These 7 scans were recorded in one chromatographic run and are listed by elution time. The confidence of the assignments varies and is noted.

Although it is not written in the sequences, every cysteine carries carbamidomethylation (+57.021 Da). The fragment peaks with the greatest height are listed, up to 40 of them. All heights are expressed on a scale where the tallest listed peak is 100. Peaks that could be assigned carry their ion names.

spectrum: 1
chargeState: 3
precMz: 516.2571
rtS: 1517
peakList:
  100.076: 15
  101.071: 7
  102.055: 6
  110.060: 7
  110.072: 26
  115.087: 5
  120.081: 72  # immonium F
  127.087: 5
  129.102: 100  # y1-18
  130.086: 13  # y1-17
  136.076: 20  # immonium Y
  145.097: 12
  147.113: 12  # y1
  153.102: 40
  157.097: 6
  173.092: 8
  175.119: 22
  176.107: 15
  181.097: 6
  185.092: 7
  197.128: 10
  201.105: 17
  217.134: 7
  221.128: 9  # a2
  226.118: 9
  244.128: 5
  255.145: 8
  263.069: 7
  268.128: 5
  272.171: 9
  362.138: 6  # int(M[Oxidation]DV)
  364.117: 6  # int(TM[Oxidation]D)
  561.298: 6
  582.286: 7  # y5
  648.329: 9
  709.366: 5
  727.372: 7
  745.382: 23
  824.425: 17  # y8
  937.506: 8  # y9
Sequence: FTM[Oxidation]DVIGGKYNSAK
How sure: 90%

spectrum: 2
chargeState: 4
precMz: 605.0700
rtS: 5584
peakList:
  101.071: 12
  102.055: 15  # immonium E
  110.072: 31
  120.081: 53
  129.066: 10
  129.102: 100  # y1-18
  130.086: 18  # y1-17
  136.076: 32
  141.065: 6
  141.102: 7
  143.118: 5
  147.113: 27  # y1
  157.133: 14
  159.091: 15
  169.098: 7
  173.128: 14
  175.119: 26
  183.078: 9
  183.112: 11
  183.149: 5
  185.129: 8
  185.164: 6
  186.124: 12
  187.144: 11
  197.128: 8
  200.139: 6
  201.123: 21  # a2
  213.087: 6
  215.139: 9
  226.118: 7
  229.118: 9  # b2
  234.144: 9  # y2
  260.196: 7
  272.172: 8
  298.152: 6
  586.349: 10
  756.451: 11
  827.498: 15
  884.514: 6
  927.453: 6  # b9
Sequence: LDAGRLEGDLSLADKDVTAKDSK
How sure: 60%

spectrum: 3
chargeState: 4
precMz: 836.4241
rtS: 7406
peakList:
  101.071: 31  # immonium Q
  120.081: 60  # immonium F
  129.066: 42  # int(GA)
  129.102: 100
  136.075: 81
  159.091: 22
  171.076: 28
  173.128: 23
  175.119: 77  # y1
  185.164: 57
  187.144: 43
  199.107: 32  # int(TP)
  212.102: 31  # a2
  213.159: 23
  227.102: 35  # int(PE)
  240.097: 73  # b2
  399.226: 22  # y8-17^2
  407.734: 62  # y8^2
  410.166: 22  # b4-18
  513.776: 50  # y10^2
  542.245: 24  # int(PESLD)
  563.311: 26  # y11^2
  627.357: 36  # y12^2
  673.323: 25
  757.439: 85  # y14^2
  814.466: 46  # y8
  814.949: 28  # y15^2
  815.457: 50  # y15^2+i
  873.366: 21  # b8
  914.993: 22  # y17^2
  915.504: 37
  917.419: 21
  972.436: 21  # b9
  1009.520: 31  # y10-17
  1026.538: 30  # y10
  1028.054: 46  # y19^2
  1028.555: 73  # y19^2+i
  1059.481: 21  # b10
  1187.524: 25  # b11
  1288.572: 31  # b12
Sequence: [Gln->pyro-Glu]-QQSTSSDRVSQTPESLDFLKVPDQGAAGVRR
How sure: 90%

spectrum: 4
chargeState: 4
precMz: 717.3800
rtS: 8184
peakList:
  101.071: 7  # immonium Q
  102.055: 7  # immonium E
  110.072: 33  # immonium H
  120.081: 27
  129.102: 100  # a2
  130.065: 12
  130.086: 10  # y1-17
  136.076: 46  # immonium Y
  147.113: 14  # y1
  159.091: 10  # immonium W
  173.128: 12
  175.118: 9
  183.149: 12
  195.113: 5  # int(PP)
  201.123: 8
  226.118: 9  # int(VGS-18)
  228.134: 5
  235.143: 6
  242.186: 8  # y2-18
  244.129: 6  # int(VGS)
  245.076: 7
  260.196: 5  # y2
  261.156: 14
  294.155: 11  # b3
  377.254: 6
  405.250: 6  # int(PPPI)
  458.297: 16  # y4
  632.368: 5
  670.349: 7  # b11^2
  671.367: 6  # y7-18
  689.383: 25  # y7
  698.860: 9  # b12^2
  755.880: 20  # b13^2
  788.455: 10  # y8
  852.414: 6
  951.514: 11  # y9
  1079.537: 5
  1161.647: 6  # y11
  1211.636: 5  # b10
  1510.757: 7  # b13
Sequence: VGHIYRLEGWQGNPPPIYVGSSPTLK with an M+1 precursor
How sure: 90%

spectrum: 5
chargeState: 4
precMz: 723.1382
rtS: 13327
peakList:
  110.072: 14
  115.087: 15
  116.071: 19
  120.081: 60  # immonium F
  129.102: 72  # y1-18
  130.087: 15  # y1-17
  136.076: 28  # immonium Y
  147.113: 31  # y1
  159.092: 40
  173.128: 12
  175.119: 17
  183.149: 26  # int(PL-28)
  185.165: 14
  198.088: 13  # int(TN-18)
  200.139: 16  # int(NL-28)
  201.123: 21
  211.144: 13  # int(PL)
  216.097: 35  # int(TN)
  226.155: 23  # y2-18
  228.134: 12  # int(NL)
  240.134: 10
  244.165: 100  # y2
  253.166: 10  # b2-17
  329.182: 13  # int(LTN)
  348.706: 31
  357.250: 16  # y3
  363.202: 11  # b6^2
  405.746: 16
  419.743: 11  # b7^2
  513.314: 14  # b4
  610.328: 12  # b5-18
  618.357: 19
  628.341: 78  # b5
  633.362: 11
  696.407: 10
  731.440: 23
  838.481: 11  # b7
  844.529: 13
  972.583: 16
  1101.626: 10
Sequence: LRKDDPLTNLNTAFDVAEKYLDIPK
How sure: 90%

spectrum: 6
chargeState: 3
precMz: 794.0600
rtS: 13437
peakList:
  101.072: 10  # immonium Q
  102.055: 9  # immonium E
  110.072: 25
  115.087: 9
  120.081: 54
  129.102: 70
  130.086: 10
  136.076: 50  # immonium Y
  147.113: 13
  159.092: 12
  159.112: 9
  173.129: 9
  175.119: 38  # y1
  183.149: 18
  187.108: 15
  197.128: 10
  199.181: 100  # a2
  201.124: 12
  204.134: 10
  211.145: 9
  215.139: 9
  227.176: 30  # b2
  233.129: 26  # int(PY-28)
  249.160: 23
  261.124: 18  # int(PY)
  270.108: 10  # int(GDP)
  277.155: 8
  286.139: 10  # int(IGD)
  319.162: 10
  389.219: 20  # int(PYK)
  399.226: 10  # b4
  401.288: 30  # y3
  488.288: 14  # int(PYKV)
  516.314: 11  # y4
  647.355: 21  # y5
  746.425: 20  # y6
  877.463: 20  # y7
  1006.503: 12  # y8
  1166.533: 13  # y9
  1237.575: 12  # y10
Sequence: IIGDPYKVQQ[Deamidated]ACEMVMDILR
How sure: 50%
Other candidates: IIGDPYKVQ[Deamidated]QACEMVMDILR - 45%; IIGDPYKVQQACEMVMDILR with an M+1 precursor - 5%

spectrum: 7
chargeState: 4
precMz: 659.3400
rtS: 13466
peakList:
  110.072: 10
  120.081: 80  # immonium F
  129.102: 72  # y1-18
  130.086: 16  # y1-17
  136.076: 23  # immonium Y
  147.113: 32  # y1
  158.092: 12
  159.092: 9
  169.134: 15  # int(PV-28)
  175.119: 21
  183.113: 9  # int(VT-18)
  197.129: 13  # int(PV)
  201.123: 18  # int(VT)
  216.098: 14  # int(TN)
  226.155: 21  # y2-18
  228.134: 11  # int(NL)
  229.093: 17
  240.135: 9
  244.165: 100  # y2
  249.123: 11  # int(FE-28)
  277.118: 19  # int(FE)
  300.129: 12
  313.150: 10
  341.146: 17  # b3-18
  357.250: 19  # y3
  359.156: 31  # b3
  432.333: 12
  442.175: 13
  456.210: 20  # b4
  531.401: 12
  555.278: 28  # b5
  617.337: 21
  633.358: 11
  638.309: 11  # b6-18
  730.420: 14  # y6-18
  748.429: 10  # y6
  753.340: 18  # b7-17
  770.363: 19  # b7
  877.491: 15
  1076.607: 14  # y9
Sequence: KDDPVTNLNN[Deamidated]AFEVAEKYLDIPK
How sure: 35%
Other candidates: KDDPVTNLN[Deamidated]NAFEVAEKYLDIPK - 30%; KDDPVTNLNNAFEVAEKYLDIPK with an M+1 precursor - 15%

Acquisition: Taxonomy: Homo sapiens. Recorded for this sample: strain: HUVEC (primary human umbilical vein endothelial cells); material: endothelial cells; treatment: interleukin 1-beta; extract: cytoplasmic fraction; method: Q Exactive, data-dependent acquisition, label-free. The digestion used trypsin. The method of fragmentation was HCD.